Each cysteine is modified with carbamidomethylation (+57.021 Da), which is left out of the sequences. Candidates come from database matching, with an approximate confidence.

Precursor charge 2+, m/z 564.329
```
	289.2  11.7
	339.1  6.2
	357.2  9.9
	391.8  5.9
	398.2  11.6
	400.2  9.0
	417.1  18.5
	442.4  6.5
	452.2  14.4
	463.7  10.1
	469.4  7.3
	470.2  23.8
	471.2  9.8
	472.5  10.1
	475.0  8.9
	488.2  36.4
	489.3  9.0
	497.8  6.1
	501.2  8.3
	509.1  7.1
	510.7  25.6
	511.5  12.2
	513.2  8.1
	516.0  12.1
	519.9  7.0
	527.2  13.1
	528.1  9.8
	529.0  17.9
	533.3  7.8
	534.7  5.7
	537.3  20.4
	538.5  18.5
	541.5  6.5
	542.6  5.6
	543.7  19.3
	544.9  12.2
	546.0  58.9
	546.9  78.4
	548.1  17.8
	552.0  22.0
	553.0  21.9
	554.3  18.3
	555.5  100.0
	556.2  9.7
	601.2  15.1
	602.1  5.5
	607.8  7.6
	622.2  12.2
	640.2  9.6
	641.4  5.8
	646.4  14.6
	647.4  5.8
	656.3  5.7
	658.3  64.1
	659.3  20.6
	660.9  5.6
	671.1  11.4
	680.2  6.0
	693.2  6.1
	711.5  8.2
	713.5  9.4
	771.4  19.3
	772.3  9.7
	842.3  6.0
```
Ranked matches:
1. LATALGLAQNR, 99%
PTMs: none
Elemental formula: C48H86N16O15
Calculated mass: 1126.6459 Da
Intensity explained: 38%
Bond coverage: 6 of 10
Order taken from the database: L1-A4, N10-R11
Ions assigned:
y2 289.2
b4-H2O 339.1
b4 357.2
y3 417.1
b5-H2O 452.2
b5 or y4-H2O 470.2
y4 488.2
y4 isotope 489.3
b6 527.2
p-H2O++ 555.5
y5 601.2
y5 isotope 602.1
y6 658.3
y6 isotope 659.3
b8-H2O 693.2
y7 771.4
y7 isotope 772.3

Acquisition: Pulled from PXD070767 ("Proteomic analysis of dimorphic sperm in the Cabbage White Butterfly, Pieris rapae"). Sampled organism(s): Pieris rapae rapae. The study characterizes the sperm proteome of the Cabbage White butterfly, comparing fertilizing eupyrene sperm with anucleate apyrene sperm. Sperm morphs were separated by panning from wild-caught adult males, pooled three males per biological replicate (six per morph), and analyzed label-free with technical replicates. Conditions of this sample: health: wild-caught adult male. The protease used was trypsin. Mass spectrometer Orbitrap Fusion Lumos, fragmentation CID. MS2 resolution: low (0.5 m/z tolerance).